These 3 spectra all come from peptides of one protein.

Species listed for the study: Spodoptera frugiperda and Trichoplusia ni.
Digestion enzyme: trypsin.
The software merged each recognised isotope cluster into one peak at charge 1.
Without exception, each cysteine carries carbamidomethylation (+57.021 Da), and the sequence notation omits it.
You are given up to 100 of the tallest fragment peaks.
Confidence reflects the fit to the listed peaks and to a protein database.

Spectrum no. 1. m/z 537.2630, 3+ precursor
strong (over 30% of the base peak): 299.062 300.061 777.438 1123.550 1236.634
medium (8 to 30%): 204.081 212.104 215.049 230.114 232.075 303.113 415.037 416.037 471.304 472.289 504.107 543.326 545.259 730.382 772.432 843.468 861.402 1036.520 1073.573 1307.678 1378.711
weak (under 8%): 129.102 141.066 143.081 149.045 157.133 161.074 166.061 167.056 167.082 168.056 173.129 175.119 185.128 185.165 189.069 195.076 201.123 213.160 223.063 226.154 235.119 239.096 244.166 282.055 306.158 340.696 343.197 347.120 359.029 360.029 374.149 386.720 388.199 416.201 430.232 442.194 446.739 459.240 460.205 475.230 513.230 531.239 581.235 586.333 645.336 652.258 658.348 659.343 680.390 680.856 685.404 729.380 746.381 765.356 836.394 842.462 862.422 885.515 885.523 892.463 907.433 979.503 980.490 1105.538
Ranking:
- ACAALSGSDPHAPLSR - 99%
Ion assignments: {"143.081": "int(AA)", "157.133": "int(AL-CO)", "173.129": "int(LS-CO)", "175.119": "y1", "185.128": "int(AL)", "201.123": "int(LS)", "204.081": "a2", "232.075": "b2", "235.119": "int(PH)", "303.113": "b3", "306.158": "int(PHA)", "340.696": "y6^2+", "343.197": "int(AALS)", "347.120": "int(SGSD)", "374.149": "b4", "446.739": "y8^2+", "472.289": "y4", "543.326": "y5", "645.336": "y13-H2O^2+", "680.390": "y6", "680.856": "y14-H2O^2+", "777.438": "y7", "892.463": "y8", "979.503": "y9", "1036.520": "y10", "1105.538": "y11-H2O", "1123.550": "y11", "1236.634": "y12", "1307.678": "y13", "1378.711": "y14"}

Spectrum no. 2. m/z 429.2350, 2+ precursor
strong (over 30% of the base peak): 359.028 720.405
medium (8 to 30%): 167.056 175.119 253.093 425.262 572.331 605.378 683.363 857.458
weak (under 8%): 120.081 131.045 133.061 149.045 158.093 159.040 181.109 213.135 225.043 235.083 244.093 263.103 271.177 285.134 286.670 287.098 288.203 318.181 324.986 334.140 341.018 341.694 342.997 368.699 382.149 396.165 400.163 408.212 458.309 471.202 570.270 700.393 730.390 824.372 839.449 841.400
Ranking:
- HDFAVLR - 99%
Ion assignments: {"120.081": "Imm-F", "158.093": "y1-NH3", "175.119": "y1", "235.083": "b2-H2O", "253.093": "b2", "271.177": "y2-NH3", "288.203": "y2", "318.181": "int(FAV)", "334.140": "int(DFA)", "382.149": "b3-H2O", "400.163": "b3", "458.309": "y4", "471.202": "b4", "570.270": "b5", "605.378": "y5", "720.405": "y6"}

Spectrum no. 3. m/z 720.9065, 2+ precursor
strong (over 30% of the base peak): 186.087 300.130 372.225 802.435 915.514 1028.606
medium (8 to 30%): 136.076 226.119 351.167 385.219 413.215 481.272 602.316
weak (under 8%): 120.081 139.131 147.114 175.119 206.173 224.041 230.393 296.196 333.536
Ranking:
- ANNIIITVTEPQK - 99%
Ion assignments: {"147.114": "y1", "186.087": "b2", "226.119": "int(PQ)", "300.130": "b3", "372.225": "y3", "385.219": "a4", "413.215": "b4", "602.316": "y5", "802.435": "y7", "915.514": "y8", "1028.606": "y9"}

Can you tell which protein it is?
Sorting nexin-2 isoform X1 (LOC113504885, A0A7E5WRC0, Trichoplusia ni).

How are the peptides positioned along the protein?
ANNIIITVTEPQK (74-86), HDFAVLR (111-117), ACAALSGSDPHAPLSR (295-310).

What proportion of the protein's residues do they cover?
That is 36 of 467 residues, so 8%.